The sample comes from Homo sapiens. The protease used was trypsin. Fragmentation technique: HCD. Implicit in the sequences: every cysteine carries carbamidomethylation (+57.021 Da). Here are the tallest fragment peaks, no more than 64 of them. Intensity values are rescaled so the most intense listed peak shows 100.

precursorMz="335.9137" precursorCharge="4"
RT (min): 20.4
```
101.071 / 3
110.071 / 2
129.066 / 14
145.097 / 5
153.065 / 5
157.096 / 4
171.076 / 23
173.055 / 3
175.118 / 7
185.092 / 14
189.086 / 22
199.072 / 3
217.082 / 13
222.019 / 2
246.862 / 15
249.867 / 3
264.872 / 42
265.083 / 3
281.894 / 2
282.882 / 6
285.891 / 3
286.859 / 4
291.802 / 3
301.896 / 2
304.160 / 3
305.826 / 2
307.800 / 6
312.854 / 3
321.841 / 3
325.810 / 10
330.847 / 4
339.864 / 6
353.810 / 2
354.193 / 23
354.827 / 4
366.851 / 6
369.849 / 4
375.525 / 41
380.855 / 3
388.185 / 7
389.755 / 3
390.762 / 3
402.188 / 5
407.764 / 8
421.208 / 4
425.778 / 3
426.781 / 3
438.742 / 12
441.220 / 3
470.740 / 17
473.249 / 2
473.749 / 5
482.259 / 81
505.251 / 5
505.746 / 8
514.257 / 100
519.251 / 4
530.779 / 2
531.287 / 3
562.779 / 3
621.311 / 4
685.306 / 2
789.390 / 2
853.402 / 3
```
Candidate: TDPSVRPM[Oxidation]HER
How sure: firm
Elemental formula: C54H89N19O19S
Monoisotopic mass: 1339.6303 Da
Precursor mass error: -3.4 ppm
Intensity explained: 54%
Species: Homo sapiens
Precursor neutral mass: 1339.626 Da
Assigned peaks: 110.07 immonium H; 175.12 y1+; 189.09 a2+; 199.07 b2-H2O+; 217.08 b2+; 281.89 y9++++; 304.16 y2+; 375.53 y9+++; 421.21 y6++; 438.74 y7-CH4SO++; 441.22 y3+; 470.74 y7++; 482.26 y8-CH4SO++; 505.25 y8-H2O++; 505.75 y8-NH3++; 514.26 y8++; 562.78 y9++; 621.31 y5-CH4SO+; 685.31 y5+